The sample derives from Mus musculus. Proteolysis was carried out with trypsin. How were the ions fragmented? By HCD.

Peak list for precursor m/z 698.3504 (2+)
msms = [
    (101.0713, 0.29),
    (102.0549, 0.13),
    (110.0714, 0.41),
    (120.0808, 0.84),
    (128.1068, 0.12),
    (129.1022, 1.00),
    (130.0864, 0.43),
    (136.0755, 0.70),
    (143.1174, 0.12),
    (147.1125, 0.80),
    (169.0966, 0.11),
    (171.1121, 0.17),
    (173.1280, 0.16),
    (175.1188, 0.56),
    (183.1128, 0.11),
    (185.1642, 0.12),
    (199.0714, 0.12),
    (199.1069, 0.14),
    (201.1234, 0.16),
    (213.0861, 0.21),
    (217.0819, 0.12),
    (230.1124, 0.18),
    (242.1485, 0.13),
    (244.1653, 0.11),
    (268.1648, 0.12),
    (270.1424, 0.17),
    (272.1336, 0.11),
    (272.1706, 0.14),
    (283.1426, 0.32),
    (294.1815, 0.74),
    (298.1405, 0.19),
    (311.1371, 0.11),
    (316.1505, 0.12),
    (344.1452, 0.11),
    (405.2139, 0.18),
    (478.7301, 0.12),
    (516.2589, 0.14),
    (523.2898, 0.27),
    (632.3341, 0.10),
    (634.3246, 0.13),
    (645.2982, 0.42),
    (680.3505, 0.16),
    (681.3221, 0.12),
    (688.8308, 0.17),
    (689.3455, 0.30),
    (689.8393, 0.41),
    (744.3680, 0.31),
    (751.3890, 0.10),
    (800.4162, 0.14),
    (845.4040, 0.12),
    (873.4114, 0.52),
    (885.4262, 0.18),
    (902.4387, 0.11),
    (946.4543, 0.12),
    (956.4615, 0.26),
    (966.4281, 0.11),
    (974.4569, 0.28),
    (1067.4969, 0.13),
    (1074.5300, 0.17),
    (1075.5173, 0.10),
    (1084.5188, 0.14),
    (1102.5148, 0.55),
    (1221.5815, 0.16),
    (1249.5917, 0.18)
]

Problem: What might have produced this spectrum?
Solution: RDMIEVETQFK [0.99]

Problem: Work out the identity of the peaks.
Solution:
101.0713,immonium Q
102.0549,immonium E
120.0808,immonium F
129.1022,y_1-H2O
130.0864,y_1-NH3
147.1125,y_1
230.1124,internal TQ
272.1336,b_2
294.1815,y_2
405.2139,y_3-NH3
478.7301,b_8-H2O^2+
516.2589,b_4
523.2898,y_4
634.3246,y_5-H2O
645.2982,b_5
689.3455,p-H2O^2+
689.8393,p-NH3^2+
744.3680,b_6
751.3890,y_6
873.4114,b_7
956.4615,b_8-H2O
974.4569,b_8
1084.5188,b_9-H2O
1102.5148,b_9
1221.5815,y_10-H2O
1249.5917,b_10

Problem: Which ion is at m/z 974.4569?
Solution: You are looking at b_8 at m/z 974.4569, which corresponds to the first 8 residues (RDMIEVET), charge 1+.

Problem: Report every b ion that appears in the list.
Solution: b2, b4, b5, b6, b7, b8, b9 and b10.

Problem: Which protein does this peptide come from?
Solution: Endoplasmic reticulum aminopeptidase 1 (Erap1, Q9EQH2), residues 679 to 689.